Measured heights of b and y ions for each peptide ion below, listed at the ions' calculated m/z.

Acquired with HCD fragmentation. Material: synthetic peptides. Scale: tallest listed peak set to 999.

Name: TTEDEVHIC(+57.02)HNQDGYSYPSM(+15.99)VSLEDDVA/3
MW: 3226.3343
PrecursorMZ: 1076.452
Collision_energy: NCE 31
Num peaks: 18
189.123 159 y2
203.103 59 b2
447.172 36 b4
548.220 32 y5
732.812 110 b12(2+)
790.326 418 b13(2+)
812.342 174 b7
818.836 315 b14(2+)
900.368 553 b15(2+)
925.426 160 b8
943.884 818 b16(2+)
1025.416 999 b17(2+)
1073.942 59 b18(2+)
1117.458 174 b19(2+)
1178.525 279 y11
1190.976 340 b20(2+)
1240.510 504 b21(2+)
1340.568 68 b23(2+)

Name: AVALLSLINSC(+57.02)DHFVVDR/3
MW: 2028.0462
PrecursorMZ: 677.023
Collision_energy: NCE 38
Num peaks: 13
171.113 999 b2
175.119 966 y1
242.150 951 b3
355.234 216 b4
389.214 250 y3
488.283 248 y4
567.753 197 y9(2+)
624.775 132 y10(2+)
635.351 320 y5
772.410 401 y6
887.437 234 y7
1047.468 141 y8
1248.543 327 y10

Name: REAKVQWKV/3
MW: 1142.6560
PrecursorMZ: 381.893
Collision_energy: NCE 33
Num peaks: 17
118.086 320 y1
243.145 36 b4(2+)
246.181 279 y2
286.151 360 b2
292.679 243 b5(2+)
330.197 84 y5(2+)
356.709 68 b6(2+)
357.188 634 b3
432.261 126 y3
449.748 79 b7(2+)
485.283 999 b4
513.796 115 b8(2+)
560.319 75 y4
584.352 199 b5
659.388 32 y5
712.410 450 b6
898.489 87 b7

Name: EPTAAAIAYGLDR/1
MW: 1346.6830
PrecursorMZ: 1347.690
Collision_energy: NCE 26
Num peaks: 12
175.119 318 y1
460.251 24 y4
541.262 78 b6
623.315 31 y5
654.346 93 b7
725.383 97 b8
888.446 63 b9
1020.547 23 y10
1058.552 40 b11
1121.595 134 y11
1173.579 195 b12
1218.648 999 y12

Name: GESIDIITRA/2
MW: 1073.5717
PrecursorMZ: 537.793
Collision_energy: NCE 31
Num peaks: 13
187.071 234 b2
246.156 38 y2
274.103 194 b3
347.204 132 y3
387.187 14 b4
401.245 14 y7(2+)
460.288 328 y4
502.214 23 b5
573.372 321 y5
615.298 7 b6
688.399 999 y6
801.483 176 y7
888.515 345 y8

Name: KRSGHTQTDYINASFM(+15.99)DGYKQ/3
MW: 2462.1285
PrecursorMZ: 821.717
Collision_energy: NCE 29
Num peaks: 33
147.076 505 y1
275.171 312 y2
283.662 41 b5(2+)
334.185 65 b6(2+)
398.215 323 b7(2+)
438.235 50 y3
448.738 104 b8(2+)
495.256 204 y4
506.252 968 b9(2+)
566.316 188 b5
587.784 999 b10(2+)
610.283 125 y5
644.326 581 b11(2+)
667.363 55 b6
701.347 383 b12(2+)
736.866 349 b13(2+)
757.319 146 y6
780.382 206 b14(2+)
795.422 92 b7
853.916 155 b15(2+)
904.387 164 y7
927.434 170 b16(2+)
984.947 43 b17(2+)
991.419 304 y8
1011.497 204 b9
1013.458 113 b18(2+)
1062.456 168 y9
1094.990 182 b19(2+)
1159.037 58 b20(2+)
1174.560 121 b10
1176.499 380 y10
1287.644 37 b11
1289.583 74 y11

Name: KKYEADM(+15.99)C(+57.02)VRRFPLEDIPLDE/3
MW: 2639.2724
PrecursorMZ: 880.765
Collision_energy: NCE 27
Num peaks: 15
129.102 999 b2(2+)
148.060 284 y1
257.197 366 b2
263.087 503 y2
376.171 98 y3
473.224 803 y4
586.308 172 y5
735.367 125 b6
953.464 104 y15(2+)
1027.993 892 b16(2+)
1046.495 115 y17(2+)
1084.535 595 b17(2+)
1189.603 263 b19(2+)
1192.548 592 y19(2+)
1256.596 304 y20(2+)

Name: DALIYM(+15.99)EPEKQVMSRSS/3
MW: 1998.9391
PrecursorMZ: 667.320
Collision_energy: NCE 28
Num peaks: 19
106.050 22 y1
187.071 218 b2
193.082 8 y2
300.155 358 b3
413.239 61 b4
436.215 31 y4
461.742 16 y8(2+)
526.264 9 y9(2+)
567.255 101 y5
574.790 80 y10(2+)
639.311 96 y11(2+)
666.324 49 y6
712.829 147 y12(2+)
794.361 999 y13(2+)
826.389 10 b14(2+)
850.903 588 y14(2+)
907.445 123 y15(2+)
1148.573 49 y10
1277.615 10 y11

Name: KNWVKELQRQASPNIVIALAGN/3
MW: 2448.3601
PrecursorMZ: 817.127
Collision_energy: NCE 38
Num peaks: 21
133.061 362 y1
190.082 220 y2
243.145 68 b2
261.119 115 y3
374.203 29 y4
429.224 59 b3
445.241 19 y5
528.293 70 b4
655.870 12 b10(2+)
656.388 27 b5
691.389 61 b11(2+)
734.905 193 b12(2+)
783.431 26 b13(2+)
785.430 24 b6
840.452 999 b14(2+)
896.995 635 b15(2+)
897.497 480 y17(2+)
946.529 327 b16(2+)
1003.071 33 b17(2+)
1038.589 33 b18(2+)
1182.674 24 b9

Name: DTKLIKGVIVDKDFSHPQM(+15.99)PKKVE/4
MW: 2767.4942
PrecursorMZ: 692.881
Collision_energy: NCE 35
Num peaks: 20
148.060 999 y1
217.082 350 b2
247.129 371 y2
345.177 138 b3
375.224 348 y3
428.269 81 b8(2+)
458.261 573 b4
486.763 544 y8(2+)
571.345 427 b5
600.372 260 y5
672.342 193 y11(2+)
699.440 125 b6
729.856 160 y12(2+)
733.393 216 y19(3+)
851.417 266 y14(2+)
855.530 157 b8
898.999 122 b16(2+)
900.951 183 y15(2+)
957.493 112 y16(2+)
972.518 208 y8

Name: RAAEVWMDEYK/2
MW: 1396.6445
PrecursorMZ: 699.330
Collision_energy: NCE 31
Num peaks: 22
147.113 431 y1
228.146 6 b2
299.183 10 b3
310.176 699 y2
357.190 42 b6(2+)
422.710 31 b7(2+)
428.225 158 b4
439.219 169 y3
480.224 25 b8(2+)
527.294 291 b5
544.745 28 b9(2+)
554.246 142 y4
713.373 380 b6
844.413 249 b7
871.365 78 y6
959.440 976 b8
970.434 37 y7
1088.483 999 b9
1099.476 10 y8
1170.514 10 y9
1241.551 39 y10
1251.546 248 b10

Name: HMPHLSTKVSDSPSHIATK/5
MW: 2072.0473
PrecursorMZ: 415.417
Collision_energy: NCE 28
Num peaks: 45
147.113 738 y1
216.644 53 y4(2+)
235.116 300 b6(3+)
248.160 559 y2
252.113 984 b4(2+)
269.107 999 b2
285.174 197 y5(2+)
308.655 246 b5(2+)
311.497 45 b8(3+)
319.198 929 y3
328.690 60 y6(2+)
344.520 362 b9(3+)
352.171 245 b6(2+)
366.159 58 b3
373.531 73 b10(3+)
377.216 882 y7(2+)
402.695 56 b7(2+)
411.873 158 b11(3+)
420.732 889 y8(2+)
432.282 687 y4
440.884 60 b12(3+)
466.742 483 b8(2+)
473.235 285 b13(3+)
478.246 292 y9(2+)
486.591 307 y14(3+)
502.245 364 b14(3+)
503.218 884 b4
521.762 608 y10(2+)
524.286 202 y15(3+)
547.932 258 b15(3+)
559.792 119 b10(2+)
569.341 286 y5
571.296 177 y11(2+)
616.302 66 b5
617.306 95 b11(2+)
635.344 143 y12(2+)
656.373 341 y6
660.822 207 b12(2+)
703.334 57 b6
752.864 294 b14(2+)
753.425 549 y7
804.382 54 b7
840.457 213 y8
955.484 67 y9
1042.516 99 y10

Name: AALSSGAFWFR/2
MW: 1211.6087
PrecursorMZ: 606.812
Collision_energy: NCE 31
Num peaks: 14
143.081 226 b2
175.119 161 y1
256.166 230 b3
322.187 130 y2
343.198 92 b4
508.267 175 y3
535.775 33 y9(2+)
655.335 214 y4
726.372 132 y5
783.394 445 y6
870.426 695 y7
891.436 32 b9
957.458 999 y8
1070.542 172 y9